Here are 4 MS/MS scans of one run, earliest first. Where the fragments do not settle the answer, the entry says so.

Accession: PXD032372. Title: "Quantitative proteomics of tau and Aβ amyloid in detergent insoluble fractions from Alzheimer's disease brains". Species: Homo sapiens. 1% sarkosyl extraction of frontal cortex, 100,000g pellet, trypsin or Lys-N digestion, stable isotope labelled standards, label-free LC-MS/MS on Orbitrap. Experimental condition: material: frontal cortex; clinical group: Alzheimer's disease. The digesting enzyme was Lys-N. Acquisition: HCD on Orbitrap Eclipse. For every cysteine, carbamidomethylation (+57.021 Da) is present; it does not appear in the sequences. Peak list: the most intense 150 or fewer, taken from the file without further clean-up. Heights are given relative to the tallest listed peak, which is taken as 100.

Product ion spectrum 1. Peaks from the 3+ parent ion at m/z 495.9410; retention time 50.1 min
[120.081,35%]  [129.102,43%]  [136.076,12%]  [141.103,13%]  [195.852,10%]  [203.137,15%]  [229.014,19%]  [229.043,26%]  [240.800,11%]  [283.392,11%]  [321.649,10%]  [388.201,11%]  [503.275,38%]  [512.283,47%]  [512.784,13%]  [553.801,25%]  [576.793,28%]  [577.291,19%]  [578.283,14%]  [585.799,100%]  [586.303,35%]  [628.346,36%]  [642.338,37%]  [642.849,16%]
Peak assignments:
y2	203.137
b10-H2O²⁺	503.275
b10²⁺	512.283
b10²⁺+i	512.784
b11-H2O²⁺	576.793
b11-H2O²⁺+i	577.291
b11²⁺	585.799
b11²⁺+i	586.303
b12²⁺	642.338
Ranked matches:
  KPSERVPGATM[+15.9949]LLA	uncertain, 60%
  none of these	uncertain, 40%

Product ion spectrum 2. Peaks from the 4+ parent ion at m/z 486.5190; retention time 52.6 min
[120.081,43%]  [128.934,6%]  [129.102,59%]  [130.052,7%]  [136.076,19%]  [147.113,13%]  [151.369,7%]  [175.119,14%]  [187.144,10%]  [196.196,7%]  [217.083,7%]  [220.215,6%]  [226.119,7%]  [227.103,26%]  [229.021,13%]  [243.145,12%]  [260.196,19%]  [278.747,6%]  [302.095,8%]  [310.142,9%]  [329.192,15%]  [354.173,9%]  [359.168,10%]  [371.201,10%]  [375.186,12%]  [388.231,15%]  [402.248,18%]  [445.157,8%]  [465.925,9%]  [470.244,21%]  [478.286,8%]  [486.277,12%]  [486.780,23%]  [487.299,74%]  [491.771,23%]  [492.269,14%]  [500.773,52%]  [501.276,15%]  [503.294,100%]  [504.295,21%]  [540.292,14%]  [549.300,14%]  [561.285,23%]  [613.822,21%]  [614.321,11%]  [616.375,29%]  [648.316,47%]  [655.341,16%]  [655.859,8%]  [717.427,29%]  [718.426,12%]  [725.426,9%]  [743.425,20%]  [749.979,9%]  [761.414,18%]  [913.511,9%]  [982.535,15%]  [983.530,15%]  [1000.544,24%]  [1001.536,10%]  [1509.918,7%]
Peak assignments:
y1	175.119
ES internal	217.083
PE internal	227.103
y4-H2O²⁺	243.145
y3	402.248
b9-H2O²⁺	491.771
b9-H2O²⁺+i	492.269
b9²⁺	500.773
b9²⁺+i	501.276
y4	503.294
y4+i	504.295
b10-H2O²⁺	540.292
b10²⁺	549.300
b11²⁺	613.822
b11²⁺+i	614.321
y5	616.375
b12-H2O²⁺	655.341
y6	717.427
y6+i	718.426
b8	913.511
b9-H2O	982.535
b9-NH3	983.530
b9	1000.544
Ranked matches:
  KLRLESEGSPETLTNLR	secure, 99%
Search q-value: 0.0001 | Species: Homo sapiens

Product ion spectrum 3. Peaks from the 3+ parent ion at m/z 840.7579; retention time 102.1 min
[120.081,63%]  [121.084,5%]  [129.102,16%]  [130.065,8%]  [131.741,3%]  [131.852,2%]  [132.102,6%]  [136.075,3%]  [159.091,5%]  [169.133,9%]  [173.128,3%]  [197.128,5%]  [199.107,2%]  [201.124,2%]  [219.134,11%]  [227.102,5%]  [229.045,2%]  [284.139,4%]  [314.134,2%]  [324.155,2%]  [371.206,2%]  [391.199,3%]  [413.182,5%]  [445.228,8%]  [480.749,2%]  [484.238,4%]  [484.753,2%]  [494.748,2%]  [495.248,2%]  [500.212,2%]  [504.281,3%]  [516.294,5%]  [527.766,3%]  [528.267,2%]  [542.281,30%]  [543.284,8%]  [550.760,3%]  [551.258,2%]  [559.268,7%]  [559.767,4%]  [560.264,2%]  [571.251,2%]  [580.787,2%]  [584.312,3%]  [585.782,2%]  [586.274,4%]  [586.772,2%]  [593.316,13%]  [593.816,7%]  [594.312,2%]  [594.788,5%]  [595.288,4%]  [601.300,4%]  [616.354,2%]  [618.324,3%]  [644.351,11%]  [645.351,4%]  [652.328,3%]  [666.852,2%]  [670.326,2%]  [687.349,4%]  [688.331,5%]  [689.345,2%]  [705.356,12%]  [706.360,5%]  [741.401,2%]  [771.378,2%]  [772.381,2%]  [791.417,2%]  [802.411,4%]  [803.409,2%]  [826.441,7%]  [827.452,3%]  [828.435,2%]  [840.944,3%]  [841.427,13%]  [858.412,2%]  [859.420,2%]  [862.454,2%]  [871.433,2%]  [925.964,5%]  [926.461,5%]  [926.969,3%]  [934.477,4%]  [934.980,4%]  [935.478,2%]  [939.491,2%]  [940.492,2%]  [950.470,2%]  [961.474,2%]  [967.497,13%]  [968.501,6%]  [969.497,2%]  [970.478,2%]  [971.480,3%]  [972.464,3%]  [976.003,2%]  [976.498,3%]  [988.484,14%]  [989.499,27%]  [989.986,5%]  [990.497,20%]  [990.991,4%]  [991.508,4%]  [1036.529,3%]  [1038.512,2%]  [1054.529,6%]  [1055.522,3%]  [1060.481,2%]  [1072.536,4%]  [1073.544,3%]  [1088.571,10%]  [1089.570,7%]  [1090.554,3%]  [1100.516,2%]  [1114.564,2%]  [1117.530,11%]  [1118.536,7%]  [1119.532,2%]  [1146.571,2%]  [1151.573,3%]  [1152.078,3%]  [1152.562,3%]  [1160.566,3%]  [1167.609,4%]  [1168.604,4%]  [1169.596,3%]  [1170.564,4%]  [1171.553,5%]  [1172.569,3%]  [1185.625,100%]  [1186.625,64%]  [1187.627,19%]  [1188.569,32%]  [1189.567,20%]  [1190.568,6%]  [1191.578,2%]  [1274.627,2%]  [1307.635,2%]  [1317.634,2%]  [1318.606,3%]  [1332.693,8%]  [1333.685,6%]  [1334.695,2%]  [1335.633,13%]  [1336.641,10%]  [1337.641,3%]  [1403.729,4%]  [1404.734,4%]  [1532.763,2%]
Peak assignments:
imm. F	120.081
imm. F+i	121.084
y1	132.102
imm. Y	136.075
imm. W	159.091
PV-CO internal	169.133
PV internal	197.128
PE-CO internal	199.107
y2-H2O	201.124
y2	219.134
PE internal	227.102
PW internal	284.139
PES internal	314.134
PPE internal	324.155
b3	391.199
PWE internal	413.182
y4	445.228
b8²⁺	494.748
b8²⁺+i	495.248
SPWE internal	500.212
b4	504.281
PVYR internal	516.294
y5	542.281
y5+i	543.284
b9-NH3²⁺	550.760
b9-NH3²⁺+i	551.258
b9²⁺	559.268
b9²⁺+i	559.767
b9²⁺+2i	560.264
y10-H2O²⁺	584.312
b10-H2O²⁺	585.782
b10-NH3²⁺	586.274
b10-NH3²⁺+i	586.772
y10²⁺	593.316
y10²⁺+i	593.816
b10²⁺	594.788
b10²⁺+i	595.288
b5-NH3	601.300
b5	618.324
PVYRQ internal	644.351
PVYRQ internal+i	645.351
y6-H2O	652.328
y11²⁺	666.852
b6-H2O	687.349
b6-NH3	688.331
b6	705.356
b6+i	706.360
PVYRQP internal	741.401
b7	802.411
b7+i	803.409
y7	826.441
b15²⁺	925.964
b15²⁺+i	926.461
b15²⁺+2i	926.969
b8-H2O	970.478
b8	988.484
y8	989.499
b16²⁺	989.986
y8+i	990.497
y8+2i	991.508
b17²⁺	1038.512
y9	1088.571
y9+i	1089.570
b9	1117.530
b9+i	1118.536
b9+2i	1119.532
b19²⁺	1151.573
b19²⁺+i	1152.078
a10	1160.566
y10-H2O	1167.609
y10-NH3	1168.604
b10-H2O	1170.564
y10	1185.625
y10+i	1186.625
y10+2i	1187.627
b10	1188.569
b10+i	1189.567
b10+2i	1190.568
b10+3i	1191.578
a11	1307.635
b11-H2O	1317.634
b11-NH3	1318.606
y11	1332.693
y11+i	1333.685
y11+2i	1334.695
b11	1335.633
b11+i	1336.641
b11+2i	1337.641
y12	1403.729
y12+i	1404.734
y13	1532.763
Ranked matches:
  KFDLNSPWEAFPVYRQPPESL	secure, 99%
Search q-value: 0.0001 | Species: Homo sapiens

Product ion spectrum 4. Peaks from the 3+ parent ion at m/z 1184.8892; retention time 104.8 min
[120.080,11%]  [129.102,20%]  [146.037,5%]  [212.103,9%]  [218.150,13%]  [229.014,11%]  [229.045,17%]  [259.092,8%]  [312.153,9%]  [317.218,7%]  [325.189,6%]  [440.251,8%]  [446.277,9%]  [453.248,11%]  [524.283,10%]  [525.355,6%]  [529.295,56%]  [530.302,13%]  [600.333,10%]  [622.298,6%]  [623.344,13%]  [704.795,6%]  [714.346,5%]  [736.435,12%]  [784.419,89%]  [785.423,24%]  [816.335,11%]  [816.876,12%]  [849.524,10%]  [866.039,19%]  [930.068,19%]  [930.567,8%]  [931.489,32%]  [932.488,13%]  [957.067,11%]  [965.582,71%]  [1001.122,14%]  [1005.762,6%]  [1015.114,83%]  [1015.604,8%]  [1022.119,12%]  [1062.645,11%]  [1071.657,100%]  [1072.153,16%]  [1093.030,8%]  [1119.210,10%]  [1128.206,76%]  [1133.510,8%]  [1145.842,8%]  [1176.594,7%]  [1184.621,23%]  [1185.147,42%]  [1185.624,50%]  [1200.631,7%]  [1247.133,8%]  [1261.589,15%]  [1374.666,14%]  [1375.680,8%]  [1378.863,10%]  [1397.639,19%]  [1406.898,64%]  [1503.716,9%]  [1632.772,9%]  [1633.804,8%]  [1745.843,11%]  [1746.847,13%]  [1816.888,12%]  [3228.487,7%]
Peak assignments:
imm. F	120.080
y2	218.150
PDV internal	312.153
y3	317.218
PDVK internal	440.251
b4	446.277
y5	529.295
y5+i	530.302
y6	600.333
b11-H2O²⁺	622.298
y8	784.419
y8+i	785.423
b14²⁺	816.876
y9	931.489
y9+i	932.488
b11	1261.589
b12	1374.666
b12+i	1375.680
b13	1503.716
b14	1632.772
b15	1745.843
b15+i	1746.847
b16	1816.888
Ranked matches:
  KIGFPETTEEELEEIASENSDCIFPSAPDVKA	probable, 90%
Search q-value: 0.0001 | Species: Homo sapiens